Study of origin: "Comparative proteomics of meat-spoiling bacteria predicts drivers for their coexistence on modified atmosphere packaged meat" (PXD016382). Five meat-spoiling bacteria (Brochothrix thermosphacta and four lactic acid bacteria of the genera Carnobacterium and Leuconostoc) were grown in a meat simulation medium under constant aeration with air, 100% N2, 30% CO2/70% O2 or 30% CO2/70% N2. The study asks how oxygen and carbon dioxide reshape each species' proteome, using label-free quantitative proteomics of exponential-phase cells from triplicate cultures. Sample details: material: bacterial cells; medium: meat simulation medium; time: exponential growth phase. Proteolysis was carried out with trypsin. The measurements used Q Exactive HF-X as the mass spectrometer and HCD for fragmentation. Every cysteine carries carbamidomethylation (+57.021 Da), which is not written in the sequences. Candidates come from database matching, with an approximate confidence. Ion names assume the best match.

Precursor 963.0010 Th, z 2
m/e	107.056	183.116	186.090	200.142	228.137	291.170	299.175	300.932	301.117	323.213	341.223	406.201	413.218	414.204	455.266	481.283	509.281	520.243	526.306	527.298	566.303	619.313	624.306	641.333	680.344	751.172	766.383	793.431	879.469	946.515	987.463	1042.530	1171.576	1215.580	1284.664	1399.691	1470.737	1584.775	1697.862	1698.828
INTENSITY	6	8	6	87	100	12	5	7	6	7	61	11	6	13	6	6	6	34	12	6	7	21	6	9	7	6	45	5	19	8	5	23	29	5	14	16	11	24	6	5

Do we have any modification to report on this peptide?
No modification to report.

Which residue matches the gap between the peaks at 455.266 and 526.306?
Measured gap 71.040 versus residue mass 71.037: a match to alanine (A).

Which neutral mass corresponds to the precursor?
Subtract 1.00728 from the m/z and multiply the result by 2: 1923.987 Da.

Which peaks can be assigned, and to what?
int(NA) 186.090
a2 200.142
b2 228.137
y3 291.170
int(INA) 299.175
int(NAD) 301.117
b3-H2O 323.213
b3 341.223
y4 406.201
int(INAD) 414.204
b4 455.266
b5-NH3 509.281
y5 520.243
b5 526.306
y6 619.313
b6-NH3 624.306
b6 641.333
y7 766.383
y8 879.469
y9 1042.530
y10 1171.576
y11 1284.664
y12 1399.691
y13 1470.737
y14 1584.775
y15 1697.862

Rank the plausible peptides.
* NLINADIEYIFVNDGSK (confident)

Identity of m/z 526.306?
The ion b5 accounts for m/z 526.306: the first 5 residues (NLINA), charge 1+.

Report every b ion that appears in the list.
b2, b3, b4, b5 and b6.

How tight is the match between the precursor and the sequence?
Theoretical m/z = 962.9862, thus error = +15.4 ppm.

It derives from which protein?
Glycosyltransferase (CKN69_00240, A0A2R7ZXS3, Carnobacterium divergens), residues 33 to 49.